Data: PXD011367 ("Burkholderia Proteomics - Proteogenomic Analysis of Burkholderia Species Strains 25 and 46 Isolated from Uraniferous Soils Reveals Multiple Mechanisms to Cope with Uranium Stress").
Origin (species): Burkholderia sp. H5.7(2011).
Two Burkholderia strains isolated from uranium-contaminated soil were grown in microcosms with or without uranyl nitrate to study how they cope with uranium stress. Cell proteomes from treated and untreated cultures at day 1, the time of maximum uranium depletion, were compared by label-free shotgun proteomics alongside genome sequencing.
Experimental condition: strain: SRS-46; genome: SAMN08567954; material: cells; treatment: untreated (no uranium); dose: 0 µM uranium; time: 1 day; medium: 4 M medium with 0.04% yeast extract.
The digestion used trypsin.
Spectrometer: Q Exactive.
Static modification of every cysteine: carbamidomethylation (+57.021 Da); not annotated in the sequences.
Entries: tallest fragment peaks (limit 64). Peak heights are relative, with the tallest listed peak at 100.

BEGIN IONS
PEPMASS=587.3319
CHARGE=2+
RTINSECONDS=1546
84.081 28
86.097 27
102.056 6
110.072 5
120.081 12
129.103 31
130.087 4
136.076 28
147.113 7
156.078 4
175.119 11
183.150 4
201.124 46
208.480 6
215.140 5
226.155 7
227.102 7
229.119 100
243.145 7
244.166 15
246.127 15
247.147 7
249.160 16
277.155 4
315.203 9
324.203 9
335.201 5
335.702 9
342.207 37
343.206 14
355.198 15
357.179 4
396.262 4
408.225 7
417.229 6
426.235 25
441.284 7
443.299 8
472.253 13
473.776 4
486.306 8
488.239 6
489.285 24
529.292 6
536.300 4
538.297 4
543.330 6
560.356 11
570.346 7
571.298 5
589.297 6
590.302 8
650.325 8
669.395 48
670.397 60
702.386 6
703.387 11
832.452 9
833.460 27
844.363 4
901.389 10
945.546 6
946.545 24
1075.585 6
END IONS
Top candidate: VELYPEKAPK
How sure: 99%
Modifications: none
Molecular formula: C55H88N12O16
Precursor error: +4.4 ppm
Bond coverage: 7 of 9
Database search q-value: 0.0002
Measured neutral mass: 1172.649 Da
Residues the ladder does not order: V1-E2, P5-E6
Ion assignments: 84.081 -> imm. K-NH3, 86.097 -> imm. L/I, 102.056 -> imm. E, 129.103 -> y1-H2O, 130.087 -> y1-NH3, 136.076 -> imm. Y, 147.113 -> y1, 201.124 -> a2, 226.155 -> y2-H2O, 227.102 -> internal PE, 229.119 -> b2, 244.166 -> y2, 249.160 -> internal LY-CO, 277.155 -> internal LY, 315.203 -> y3, 335.201 -> y6 2+, 342.207 -> b3, 355.198 -> internal PEK, 408.225 -> y7-NH3 2+, 426.235 -> internal PEKA, 443.299 -> y4, 669.395 -> y6, 832.452 -> y7, 945.546 -> y8